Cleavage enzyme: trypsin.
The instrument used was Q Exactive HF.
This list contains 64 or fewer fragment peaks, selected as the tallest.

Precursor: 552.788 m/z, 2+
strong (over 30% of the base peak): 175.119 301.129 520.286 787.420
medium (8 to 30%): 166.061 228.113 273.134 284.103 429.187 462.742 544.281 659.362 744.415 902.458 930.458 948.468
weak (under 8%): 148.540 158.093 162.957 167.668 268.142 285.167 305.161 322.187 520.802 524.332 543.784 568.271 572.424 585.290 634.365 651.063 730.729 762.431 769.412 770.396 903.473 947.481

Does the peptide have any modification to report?
No, none.

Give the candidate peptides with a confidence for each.
YHQRPTFR
Confidence: very high, 99%

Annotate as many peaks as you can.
{"301.129": "b2", "787.420": "y6-17", "175.119": "y1", "520.286": "y4", "273.134": "a2", "902.458": "a7", "462.742": "y7-17^2", "659.362": "y5-17", "429.187": "b3", "930.458": "b7", "158.093": "y1-17", "585.290": "b4", "285.167": "int. QR", "543.784": "precursor-18^2", "305.161": "y2-17", "322.187": "y2"}

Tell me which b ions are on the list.
b2, b3, b4 and b7.

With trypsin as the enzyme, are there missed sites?
There are none.

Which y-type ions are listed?
y1, y2 and y4.

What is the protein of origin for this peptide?
Filamin-B (FLNB, O75369), residues 66 to 73.